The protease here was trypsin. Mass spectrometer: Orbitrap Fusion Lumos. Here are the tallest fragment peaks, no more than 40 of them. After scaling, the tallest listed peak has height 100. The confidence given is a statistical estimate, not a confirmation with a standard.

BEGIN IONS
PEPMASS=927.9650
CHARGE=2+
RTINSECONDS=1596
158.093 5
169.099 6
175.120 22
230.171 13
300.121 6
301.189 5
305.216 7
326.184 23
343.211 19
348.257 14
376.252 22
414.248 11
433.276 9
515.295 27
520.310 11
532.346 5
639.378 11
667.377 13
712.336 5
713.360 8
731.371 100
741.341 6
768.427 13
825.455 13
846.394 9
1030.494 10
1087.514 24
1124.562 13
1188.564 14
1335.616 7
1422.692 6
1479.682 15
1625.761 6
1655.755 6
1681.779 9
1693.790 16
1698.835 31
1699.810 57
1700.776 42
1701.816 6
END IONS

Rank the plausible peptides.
{"(tmtpro)-AGSFTGPSDSETAPAR": "high, 99%"}

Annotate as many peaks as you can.
158.093	y1-NH3
169.099	AP internal
175.120	y1
300.121	PSD internal
305.216	whole tag
326.184	y3-NH3
343.211	y3
348.257	a1
376.252	b1
414.248	y4
433.276	b2
515.295	y5
520.310	b3
639.378	a4
667.377	b4
713.360	y7-H2O
731.371	y7
768.427	b5
825.455	b6
846.394	y8
1030.494	y10
1087.514	y11
1124.562	b9
1188.564	y12
1335.616	y13
1479.682	y15

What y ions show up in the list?
y1, y3, y4, y5, y7, y8, y10, y11, y12, y13 and y15.

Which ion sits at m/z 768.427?
Ion b5 is the peak at m/z 768.427: the first 5 residues (AGSFT), charge 1+.

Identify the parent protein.
Centrosomal protein of 170 kDa protein B (Cep170b, Q80U49), residues 1164 to 1179.